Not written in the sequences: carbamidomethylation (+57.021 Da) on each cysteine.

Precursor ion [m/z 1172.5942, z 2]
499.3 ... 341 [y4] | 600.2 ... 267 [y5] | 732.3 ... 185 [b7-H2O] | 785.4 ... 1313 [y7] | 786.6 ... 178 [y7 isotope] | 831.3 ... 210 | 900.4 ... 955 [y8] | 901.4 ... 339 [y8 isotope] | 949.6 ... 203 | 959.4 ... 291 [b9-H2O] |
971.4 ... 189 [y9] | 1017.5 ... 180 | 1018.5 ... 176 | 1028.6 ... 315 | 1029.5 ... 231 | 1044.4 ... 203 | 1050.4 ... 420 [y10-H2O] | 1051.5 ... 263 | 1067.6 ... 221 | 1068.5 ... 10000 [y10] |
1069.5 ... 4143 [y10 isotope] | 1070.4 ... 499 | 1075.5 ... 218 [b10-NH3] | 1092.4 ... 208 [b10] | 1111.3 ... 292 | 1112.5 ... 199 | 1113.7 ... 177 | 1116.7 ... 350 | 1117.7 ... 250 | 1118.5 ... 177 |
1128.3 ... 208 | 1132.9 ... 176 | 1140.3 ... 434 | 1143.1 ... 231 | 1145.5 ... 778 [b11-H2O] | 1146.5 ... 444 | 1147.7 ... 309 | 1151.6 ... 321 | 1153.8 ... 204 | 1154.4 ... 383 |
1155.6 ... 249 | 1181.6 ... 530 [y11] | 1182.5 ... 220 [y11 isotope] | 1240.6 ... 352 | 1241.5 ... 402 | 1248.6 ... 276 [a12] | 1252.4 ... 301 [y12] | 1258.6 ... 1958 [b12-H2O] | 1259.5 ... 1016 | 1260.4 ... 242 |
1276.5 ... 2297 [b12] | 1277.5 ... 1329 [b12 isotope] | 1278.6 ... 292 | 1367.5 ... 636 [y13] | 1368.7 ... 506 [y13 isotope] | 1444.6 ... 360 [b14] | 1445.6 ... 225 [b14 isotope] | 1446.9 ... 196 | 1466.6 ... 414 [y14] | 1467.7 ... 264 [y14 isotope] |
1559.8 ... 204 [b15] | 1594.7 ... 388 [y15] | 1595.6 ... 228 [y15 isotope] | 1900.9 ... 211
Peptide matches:
#1 TETITGFQVDAIPAN(+0.98)GQTPVQR (confidence 0.98)
Mass error: +1.4 ppm; Protein's organism: Mus musculus; Precursor neutral mass: 2343.174 Da; Order taken from the database: T1-F7, G16-Q17, P19-R22

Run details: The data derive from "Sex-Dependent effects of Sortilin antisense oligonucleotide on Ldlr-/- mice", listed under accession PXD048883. The sample was sourced from Mus musculus. Recorded for this sample: material: aortic arch; genotype: Ldlr knockout; medium: high-fat diet; time: 15 weeks of treatment; treatment: control antisense oligonucleotide (ASO-CT). The enzyme used for digestion was trypsin. Instrument = Orbitrap Fusion Lumos; fragmentation = CID. MS2 resolution: low (0.5 m/z tolerance).